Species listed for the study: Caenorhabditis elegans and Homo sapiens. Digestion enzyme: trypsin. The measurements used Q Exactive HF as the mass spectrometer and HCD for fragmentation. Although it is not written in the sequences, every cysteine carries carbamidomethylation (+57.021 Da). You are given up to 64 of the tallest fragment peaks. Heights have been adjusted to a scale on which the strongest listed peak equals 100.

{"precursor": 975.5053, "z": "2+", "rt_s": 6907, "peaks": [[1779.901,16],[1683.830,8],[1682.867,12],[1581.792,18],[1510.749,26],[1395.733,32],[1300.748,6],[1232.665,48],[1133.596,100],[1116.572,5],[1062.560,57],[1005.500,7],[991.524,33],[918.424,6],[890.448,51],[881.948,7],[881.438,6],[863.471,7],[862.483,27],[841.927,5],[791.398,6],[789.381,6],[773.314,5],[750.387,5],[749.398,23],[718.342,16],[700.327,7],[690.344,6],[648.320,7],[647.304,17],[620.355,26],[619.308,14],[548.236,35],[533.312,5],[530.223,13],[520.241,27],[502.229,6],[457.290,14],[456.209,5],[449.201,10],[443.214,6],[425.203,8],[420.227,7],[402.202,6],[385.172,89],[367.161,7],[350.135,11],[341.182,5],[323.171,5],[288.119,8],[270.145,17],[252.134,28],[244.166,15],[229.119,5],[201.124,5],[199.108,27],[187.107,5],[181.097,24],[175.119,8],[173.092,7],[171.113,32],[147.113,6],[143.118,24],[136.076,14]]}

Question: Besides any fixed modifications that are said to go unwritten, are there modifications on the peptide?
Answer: Modifications to report: none.

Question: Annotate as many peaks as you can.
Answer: {"y(10)": 1133.596, "internal-PTAD": 385.172, "y(9)": 1062.560, "y(16) 2+": 890.448, "y(11)": 1232.665, "internal-PTADY": 548.236, "y(8)": 991.524, "y(12)": 1395.733, "b(2)": 171.113, "internal-PTA-H2O": 252.134, "y(7)": 862.483, "internal-PT": 199.108, "y(5)": 620.355, "y(13)": 1510.749, "a(2)": 143.118, "internal-PT-H2O": 181.097, "y(6)": 749.398, "y(14)": 1581.792, "internal-PTADYV": 647.304, "internal-PTA": 270.145, "y(16)": 1779.901, "b(7)": 718.342, "y(2)": 244.166, "y(4)": 457.290, "immonium Y": 136.076, "internal-ADY": 350.135, "internal-ADYV": 449.201, "internal-TAD": 288.119, "y(16)-NH3 2+": 881.948, "b(7)-H2O": 700.327, "internal-TA": 173.092, "a(7)": 690.344, "y(1)": 147.113, "y(14) 2+": 791.398, "y(16)-H2O 2+": 881.438, "internal-AEIE": 443.214, "y(15) 2+": 841.927, "y(10)-NH3": 1116.572}

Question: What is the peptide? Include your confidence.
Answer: AVPTADYVAAEIEYGRPK (prob. 99%)

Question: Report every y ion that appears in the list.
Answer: y1, y2, y4, y5, y6, y7, y8, y9, y10, y11, y12, y13, y14, y15 and y16.

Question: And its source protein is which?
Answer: Laminin-like protein epi-1 (epi-1, Q21313, Caenorhabditis elegans), residues 2746 to 2763 (not unique: other genes encoding it, 1).